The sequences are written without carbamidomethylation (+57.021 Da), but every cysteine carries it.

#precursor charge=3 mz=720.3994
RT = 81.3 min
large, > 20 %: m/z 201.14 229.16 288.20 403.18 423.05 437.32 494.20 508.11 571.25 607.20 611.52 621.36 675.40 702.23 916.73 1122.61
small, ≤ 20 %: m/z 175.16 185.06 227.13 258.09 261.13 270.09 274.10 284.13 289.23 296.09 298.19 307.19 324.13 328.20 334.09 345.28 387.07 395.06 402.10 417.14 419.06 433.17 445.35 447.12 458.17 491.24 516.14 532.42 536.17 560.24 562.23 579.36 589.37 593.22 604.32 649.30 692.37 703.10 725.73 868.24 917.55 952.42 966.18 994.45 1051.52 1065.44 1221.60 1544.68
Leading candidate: DIVPGDIVEVAVGD(-18.01)KVPADIR [45%] / DIVPGDIVEVAVGD(-18.01)KVPADLR [45%]
Measured neutral mass: 2158.176 Da
Annotation (best match): 916.73 y18++ | 201.14 a2 | 229.16 b2 | 288.20 y2 | 611.52 y12++ | 403.18 y3 | 571.25 y5 | 1122.61 y11 | 562.23 y11++ | 868.24 y17++ | 952.42 y9 | 692.37 b7-H2O | 604.32 b12++ | 328.20 b3 | 725.73 y14++ | 560.24 y16+++ | 966.18 y19++ | 1221.60 y12 | 175.16 y1 | 1051.52 y10

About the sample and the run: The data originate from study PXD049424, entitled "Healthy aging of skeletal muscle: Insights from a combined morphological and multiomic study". The sample is from Homo sapiens. The sample: material: skeletal muscle biopsy; clinical group: healthy (no neuromuscular disorder); extract: whole tissue protein lysate, tryptic digest. Protease for the digest: trypsin. These are HCD spectra acquired on Orbitrap Fusion Lumos. Low-resolution MS/MS; allow 0.5 m/z on fragment masses.